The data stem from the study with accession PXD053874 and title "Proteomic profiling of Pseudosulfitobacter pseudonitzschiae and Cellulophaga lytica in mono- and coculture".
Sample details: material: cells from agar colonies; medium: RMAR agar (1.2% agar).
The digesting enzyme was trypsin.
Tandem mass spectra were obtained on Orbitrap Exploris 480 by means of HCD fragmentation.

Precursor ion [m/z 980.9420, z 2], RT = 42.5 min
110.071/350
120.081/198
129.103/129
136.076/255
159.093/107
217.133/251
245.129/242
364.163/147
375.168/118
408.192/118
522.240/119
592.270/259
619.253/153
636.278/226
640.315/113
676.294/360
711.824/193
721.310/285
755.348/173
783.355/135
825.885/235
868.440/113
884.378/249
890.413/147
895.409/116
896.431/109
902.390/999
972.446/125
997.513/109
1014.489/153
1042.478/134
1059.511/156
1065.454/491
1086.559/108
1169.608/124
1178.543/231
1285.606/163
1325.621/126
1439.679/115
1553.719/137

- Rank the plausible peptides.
  FPYNNFLYPEHLDEY (0.99)

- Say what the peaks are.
  676.294: y5; 902.390: y7; 1065.454: y8; 1178.543: y9; 1325.621: y10; 1553.719: y12; 245.129: b2; 408.192: b3; 522.240: b4; 636.278: b5; 783.355: b6; 896.431: b7; 1059.511: b8; 1285.606: b10; 711.824: b11^2; 825.885: b13^2; 890.413: b14^2; 884.378: y7-18; 619.253: b5-17; 1042.478: b8-17; 217.133: a2; 755.348: a6; 868.440: a7; 972.446: parent-17^2; 364.163: PEH internal; 375.168: PYN internal; 592.270: PEHLD internal; 110.071: imm. H; 120.081: imm. F; 136.076: imm. Y